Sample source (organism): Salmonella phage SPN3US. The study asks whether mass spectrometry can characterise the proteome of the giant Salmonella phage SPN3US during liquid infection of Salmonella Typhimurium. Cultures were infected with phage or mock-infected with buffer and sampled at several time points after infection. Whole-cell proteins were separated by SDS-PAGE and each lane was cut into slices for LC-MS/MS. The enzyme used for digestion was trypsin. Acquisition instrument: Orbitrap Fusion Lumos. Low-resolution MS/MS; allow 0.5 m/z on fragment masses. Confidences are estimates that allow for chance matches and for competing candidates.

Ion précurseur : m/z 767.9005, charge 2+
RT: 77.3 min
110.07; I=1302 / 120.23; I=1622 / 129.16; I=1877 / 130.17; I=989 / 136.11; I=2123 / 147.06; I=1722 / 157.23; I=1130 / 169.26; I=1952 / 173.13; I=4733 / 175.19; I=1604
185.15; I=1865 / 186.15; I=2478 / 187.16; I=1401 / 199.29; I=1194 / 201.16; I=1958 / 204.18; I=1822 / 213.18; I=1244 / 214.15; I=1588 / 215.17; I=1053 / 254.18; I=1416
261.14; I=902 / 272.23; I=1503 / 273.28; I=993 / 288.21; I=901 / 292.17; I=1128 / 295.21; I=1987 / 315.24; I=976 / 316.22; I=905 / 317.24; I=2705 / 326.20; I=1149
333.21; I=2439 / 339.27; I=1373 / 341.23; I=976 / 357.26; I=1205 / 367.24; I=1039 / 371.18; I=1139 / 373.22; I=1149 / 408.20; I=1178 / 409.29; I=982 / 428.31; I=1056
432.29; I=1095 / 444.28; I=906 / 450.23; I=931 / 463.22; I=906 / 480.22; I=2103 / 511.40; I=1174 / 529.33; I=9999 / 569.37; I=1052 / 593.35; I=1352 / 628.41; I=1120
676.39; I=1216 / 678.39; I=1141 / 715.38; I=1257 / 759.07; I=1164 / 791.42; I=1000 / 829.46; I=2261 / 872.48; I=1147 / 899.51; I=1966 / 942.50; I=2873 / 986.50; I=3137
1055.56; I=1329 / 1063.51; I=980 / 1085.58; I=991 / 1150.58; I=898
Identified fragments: 147.06 y1 +K, 204.18 y2 +G, 317.24 y3 +L, 432.29 y4 +D, 529.33 y5 +P, 628.41 y6 +V, 715.38 y7 +S, 829.46 y8 +N, 942.50 y9 +I, 1055.56 y10 +I, 186.15 b2 +AN, 333.21 b3 +F, 480.22 b4 +M[Oxidation], 593.35 b5 +I, 129.16 y1-H2O, 315.24 b3-H2O, 463.22 b4-NH3, 1085.58 b10-H2O, 678.39 a6, 759.07 p-H2O^2, 120.23 imm F
Putative IDs:
#1 ANFM[Oxidation]IINSVPDLGK (99%)
Elemental formula: C68H111N17O21S
Precursor error: +0.2 ppm
Bonds covered: 12 of 13
Measured neutral mass: 1533.786 Da
Specificity: one end was not made by the enzyme